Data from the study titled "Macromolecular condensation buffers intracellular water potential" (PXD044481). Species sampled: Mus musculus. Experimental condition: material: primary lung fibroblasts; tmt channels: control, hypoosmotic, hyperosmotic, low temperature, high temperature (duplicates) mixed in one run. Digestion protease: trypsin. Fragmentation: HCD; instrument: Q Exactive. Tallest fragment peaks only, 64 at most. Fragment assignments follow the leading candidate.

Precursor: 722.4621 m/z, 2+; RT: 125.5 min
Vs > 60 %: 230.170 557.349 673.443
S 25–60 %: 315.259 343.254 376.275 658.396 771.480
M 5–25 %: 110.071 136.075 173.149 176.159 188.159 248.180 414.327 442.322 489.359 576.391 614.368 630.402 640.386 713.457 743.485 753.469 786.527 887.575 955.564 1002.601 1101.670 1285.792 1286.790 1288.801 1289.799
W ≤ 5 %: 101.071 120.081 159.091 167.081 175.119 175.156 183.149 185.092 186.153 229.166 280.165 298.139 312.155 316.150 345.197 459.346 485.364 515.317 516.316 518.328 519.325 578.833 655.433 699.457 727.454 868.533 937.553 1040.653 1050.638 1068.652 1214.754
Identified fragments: 167.081 [PS-H2O internal], 185.092 [PS internal], 230.170 [whole tag], 298.139 [VDT-H2O internal], 315.259 [a1], 316.150 [VDT internal], 343.254 [b1], 376.275 [y1], 414.327 [a2], 442.322 [b2], 489.359 [y2], 557.349 [b3], 576.391 [y3], 630.402 [a4], 640.386 [b4-H2O], 655.433 [y4-H2O], 658.396 [b4], 673.443 [y4], 713.457 [precursor-H2O++], 743.485 [a5], 753.469 [b5-H2O], 771.480 [b5], 786.527 [y5], 868.533 [b6], 887.575 [y6], 937.553 [b7-H2O], 955.564 [b7], 1002.601 [y7], 1040.653 [a8], 1050.638 [b8-H2O], 1068.652 [b8], 1101.670 [y8]
Best hit: [TMT6plex]-LVDTLPSIK[TMT6plex]
Estimated probability: 99%
Theoretical neutral mass: 1442.9114 Da; Cleavages seen: 8 of 8; From protein: Carbonic anhydrase 5B, mitochondrial (Ca5b, Q9QZA0); Location: 196-204; Taxon: Mus musculus; Residues whose order the peaks leave open: none